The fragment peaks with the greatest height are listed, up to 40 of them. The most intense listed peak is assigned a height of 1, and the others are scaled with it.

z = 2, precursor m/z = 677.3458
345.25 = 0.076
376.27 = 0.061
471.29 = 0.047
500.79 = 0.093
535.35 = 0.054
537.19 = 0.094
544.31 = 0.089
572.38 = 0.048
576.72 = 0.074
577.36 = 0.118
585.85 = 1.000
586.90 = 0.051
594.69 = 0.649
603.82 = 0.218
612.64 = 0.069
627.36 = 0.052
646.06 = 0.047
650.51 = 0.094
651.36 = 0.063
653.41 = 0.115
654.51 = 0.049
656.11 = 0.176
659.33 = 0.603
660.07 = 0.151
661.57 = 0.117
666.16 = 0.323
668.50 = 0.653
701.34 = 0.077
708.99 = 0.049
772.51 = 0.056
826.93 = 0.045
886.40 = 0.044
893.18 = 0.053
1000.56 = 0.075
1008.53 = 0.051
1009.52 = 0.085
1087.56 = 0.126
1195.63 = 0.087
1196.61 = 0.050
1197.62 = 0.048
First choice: [+229.1629]-AVATEANNSTF
Estimated confidence: very likely, 95%
Alternatives: none in contention
Precursor error: -0.3 ppm
Matched intensity: 23%
Cleavages seen: 7 of 10
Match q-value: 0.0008
Neutral mass: 1352.677 Da
Peptide ends: one end was not made by the enzyme
What each peak is: 471.29 (b3); 544.31 (a4); 572.38 (b4); 653.41 (y6); 654.51 (y6 M+1); 668.50 (parent-H2O++); 701.34 (b5); 772.51 (b6); 886.40 (b7); 1000.56 (b8); 1087.56 (b9)

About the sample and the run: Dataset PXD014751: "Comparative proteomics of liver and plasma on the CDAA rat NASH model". Taxonomy: Rattus norvegicus. Experimental condition: strain: Han Wistar (RjHan:WI); time: 12 weeks on diet; diet: CDAA and CSAA animals mixed in one TMT plex. Peptides were produced with trypsin as the protease. Instrument: Orbitrap Fusion Lumos, CID. Expect fragment mass errors of up to 0.5 m/z.